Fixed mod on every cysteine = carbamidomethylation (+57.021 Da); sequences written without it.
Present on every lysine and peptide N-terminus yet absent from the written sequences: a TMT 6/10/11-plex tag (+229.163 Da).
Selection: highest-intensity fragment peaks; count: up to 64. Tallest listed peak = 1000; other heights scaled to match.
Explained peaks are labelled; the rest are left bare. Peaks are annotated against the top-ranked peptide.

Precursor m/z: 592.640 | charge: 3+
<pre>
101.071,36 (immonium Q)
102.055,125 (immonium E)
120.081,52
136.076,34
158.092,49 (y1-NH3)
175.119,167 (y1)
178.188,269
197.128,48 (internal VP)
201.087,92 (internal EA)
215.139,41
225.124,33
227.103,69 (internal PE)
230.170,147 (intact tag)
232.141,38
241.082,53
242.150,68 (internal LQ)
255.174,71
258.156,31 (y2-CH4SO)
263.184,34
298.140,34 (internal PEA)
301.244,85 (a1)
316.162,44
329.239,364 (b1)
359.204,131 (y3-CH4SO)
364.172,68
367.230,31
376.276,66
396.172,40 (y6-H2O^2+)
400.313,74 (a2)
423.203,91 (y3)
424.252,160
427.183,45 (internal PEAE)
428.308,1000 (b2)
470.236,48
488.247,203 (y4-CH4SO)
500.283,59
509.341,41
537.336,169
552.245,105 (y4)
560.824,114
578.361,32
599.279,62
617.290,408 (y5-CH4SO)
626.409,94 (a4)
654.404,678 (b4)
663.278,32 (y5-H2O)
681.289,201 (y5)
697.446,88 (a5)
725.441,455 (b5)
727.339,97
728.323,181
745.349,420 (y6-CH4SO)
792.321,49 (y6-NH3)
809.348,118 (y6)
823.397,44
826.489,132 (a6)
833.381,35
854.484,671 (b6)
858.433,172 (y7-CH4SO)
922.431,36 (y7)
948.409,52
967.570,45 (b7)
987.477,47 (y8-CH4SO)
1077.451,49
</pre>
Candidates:
  VVPEAELQEETM[Oxidation]R - 0.99
PTMs: oxidation on M12
Formula: C72[13C]4H127N18[15N]O27S
Calculated mass: 1774.8974 Da
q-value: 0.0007
Protein match: Enoyl-CoA hydratase domain-containing protein 3, mitochondrial (ECHDC3, Q96DC8)
Protein positions: 223-235
Organism: Homo sapiens
Measured neutral mass: 1774.898 Da
Stretches of unproven order: P3-E4, T11-M12

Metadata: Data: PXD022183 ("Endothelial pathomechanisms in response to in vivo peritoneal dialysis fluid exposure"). Sample source (organism): Homo sapiens. For digestion, trypsin was used. Measured on Q Exactive (HCD).